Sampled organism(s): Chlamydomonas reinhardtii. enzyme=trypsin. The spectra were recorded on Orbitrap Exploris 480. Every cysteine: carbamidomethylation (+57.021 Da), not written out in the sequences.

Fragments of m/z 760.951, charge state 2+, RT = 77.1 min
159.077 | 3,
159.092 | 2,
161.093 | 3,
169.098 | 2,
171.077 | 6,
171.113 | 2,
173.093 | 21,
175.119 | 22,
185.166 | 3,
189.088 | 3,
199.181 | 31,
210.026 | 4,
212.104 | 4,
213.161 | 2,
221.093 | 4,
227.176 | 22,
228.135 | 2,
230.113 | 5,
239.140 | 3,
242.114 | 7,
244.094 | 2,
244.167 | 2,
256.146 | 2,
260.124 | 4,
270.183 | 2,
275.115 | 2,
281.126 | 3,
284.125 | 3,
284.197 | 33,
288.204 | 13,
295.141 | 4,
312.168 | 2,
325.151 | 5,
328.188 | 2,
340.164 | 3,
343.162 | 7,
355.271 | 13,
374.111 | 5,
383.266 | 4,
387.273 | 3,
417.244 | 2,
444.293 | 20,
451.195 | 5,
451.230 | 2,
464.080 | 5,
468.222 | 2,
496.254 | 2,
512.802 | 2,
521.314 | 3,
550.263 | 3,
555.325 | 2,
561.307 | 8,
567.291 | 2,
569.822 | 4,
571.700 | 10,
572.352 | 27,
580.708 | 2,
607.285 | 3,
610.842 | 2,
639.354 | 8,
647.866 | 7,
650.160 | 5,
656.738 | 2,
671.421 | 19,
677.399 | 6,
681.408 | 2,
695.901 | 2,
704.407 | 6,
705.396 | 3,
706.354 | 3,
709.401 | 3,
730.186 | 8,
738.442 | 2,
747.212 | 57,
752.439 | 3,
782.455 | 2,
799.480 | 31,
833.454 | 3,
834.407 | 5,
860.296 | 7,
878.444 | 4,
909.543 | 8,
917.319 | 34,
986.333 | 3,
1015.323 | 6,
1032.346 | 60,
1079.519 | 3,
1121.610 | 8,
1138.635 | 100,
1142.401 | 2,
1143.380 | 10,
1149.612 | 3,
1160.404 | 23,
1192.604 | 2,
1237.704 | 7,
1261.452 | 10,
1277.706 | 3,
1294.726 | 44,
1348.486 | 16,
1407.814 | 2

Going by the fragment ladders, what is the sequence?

Precursor: m/z 760.951; charge: 2+; neutral mass: 1519.887 Da.

Stepping through the y ions from the C-terminus, beginning from water plus a proton (19.018):
y1 175.119: +156.101 = R
y2 288.204: +113.085 = L/I
y3 387.273: +99.069 = V
y4 444.293: +57.020 = G
y5 572.352: +128.059 = Q
y6 671.421: +99.069 = V
y7 799.480: +128.059 = Q
y? 1138.635: +339.155 = an unresolved gap
y? 1237.704: +99.069 = V
y? 1294.726: +57.022 = G
y? 1407.814: +113.088 = L/I
Subtract the last y ion from the whole peptide (MH+): 113.08 = L/I

Beginning at a proton (1.007), read the b ions from the N-terminus:
b2 227.176: +226.169 = maybe L/I + L/I
b3 284.197: +57.021 = G
b4 383.266: +99.069 = V

Result: LLGV<gap 339.155>QVQGVLR, incomplete where a mass is shown. Read L as L or I.

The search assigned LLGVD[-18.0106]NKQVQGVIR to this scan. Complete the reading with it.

- D[-18.0106]NK: calculated 339.154, observed 339.155
Whole peptide: calculated 1519.883 Da, measured 1519.887.

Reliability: good
Peak assignments:
  171.113 LG internal
  175.119 y1
  185.166 VI-CO internal
  199.181 a2
  213.161 VI internal
  227.176 b2
  228.135 QV internal
  270.183 LGV internal
  284.197 b3
  288.204 y2
  340.164 D[-18.0106]NK internal
  355.271 a4
  383.266 b4
  387.273 y3
  444.293 y4
  468.222 D[-18.0106]NKQ internal
  512.802 y9-NH3++
  521.314 y9++
  555.325 y5-NH3
  561.307 y10-NH3++
  569.822 y10++
  572.352 y5
  610.842 y11-NH3++
  639.354 y12-NH3++
  647.866 y12++
  671.421 y6
  695.901 y13-NH3++
  704.407 y13++
  705.396 b7-NH3
  752.439 precursor-NH3++
  782.455 y7-NH3
  799.480 y7
  833.454 b8-NH3
  1121.610 y10-NH3
  1138.635 y10
  1237.704 y11
  1277.706 y12-NH3
  1294.726 y12
  1407.814 y13